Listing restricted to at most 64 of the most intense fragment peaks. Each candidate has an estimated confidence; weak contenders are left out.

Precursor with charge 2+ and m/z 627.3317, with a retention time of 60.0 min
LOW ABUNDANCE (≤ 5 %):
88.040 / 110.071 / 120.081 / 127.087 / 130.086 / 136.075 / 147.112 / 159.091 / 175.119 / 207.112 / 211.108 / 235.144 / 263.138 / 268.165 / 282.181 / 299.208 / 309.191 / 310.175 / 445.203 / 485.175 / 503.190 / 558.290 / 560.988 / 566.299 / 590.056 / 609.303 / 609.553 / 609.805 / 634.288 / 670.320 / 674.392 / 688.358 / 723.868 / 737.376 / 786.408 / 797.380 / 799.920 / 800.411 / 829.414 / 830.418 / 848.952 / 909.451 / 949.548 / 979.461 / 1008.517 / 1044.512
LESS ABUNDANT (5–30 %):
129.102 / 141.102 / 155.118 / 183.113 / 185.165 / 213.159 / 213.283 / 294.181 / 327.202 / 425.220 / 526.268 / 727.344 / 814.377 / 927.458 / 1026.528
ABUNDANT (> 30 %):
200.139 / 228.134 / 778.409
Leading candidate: NIVLSGGSTMFK (0.99)
Mods: none; Calculated monoisotopic mass: 1252.6486 Da; Share of listed intensity explained: 71%; Source protein: Actin-related protein 3 (DPMN_061012, A0A9D4C722); Position in protein: 318-329; Organism: Dreissena polymorpha; Neutral mass: 1252.649 Da; Order taken from the database: N1-I2, G7-S8
What each peak is:
mz,ion
200.139,a2
228.134,b2
1026.528,y10
814.377,y8
927.458,y9
327.202,b3
727.344,y7
294.181,y2
129.102,y1-18
185.165,int(IV-28)
425.220,y3
526.268,y4
213.159,int(IV)
120.081,Imm-F
147.112,y1
670.320,y6
909.451,y9-18
130.086,y1-17
299.208,a3
310.175,b3-17
1008.517,y10-18
211.108,b2-17
309.191,b3-18

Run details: The sample was sourced from Dreissena polymorpha. Proteolysis was carried out with trypsin. Instrument = Q Exactive.